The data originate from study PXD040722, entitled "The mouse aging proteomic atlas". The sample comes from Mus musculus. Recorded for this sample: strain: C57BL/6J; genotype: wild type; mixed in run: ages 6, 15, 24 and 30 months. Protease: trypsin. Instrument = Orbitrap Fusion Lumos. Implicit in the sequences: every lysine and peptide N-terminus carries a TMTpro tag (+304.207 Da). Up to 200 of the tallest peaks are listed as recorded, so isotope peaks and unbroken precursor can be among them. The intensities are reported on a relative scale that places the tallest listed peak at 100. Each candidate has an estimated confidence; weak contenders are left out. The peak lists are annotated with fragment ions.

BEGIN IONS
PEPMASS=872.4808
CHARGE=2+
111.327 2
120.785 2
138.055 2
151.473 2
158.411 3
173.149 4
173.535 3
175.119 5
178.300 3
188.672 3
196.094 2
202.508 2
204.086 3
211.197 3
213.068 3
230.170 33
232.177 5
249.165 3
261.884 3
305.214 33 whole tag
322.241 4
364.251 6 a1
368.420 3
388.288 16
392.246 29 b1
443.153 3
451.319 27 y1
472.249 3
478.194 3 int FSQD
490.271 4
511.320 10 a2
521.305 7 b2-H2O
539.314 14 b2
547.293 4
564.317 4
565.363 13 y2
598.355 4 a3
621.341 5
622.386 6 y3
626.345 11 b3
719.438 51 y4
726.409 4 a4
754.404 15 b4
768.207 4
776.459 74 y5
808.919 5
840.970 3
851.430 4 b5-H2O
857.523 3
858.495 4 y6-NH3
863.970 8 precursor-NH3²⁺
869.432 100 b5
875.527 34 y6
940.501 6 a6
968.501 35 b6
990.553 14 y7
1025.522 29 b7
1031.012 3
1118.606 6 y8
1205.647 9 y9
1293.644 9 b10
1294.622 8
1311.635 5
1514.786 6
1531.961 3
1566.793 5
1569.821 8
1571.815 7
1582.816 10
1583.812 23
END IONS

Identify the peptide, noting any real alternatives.
SFSQDVGPGNK
Posterior probability: 99%

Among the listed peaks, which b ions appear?
b1, b2, b3, b4, b5, b6, b7 and b10.

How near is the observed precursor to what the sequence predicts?
With a calculated m/z of 872.4797, the error comes to +1.3 ppm.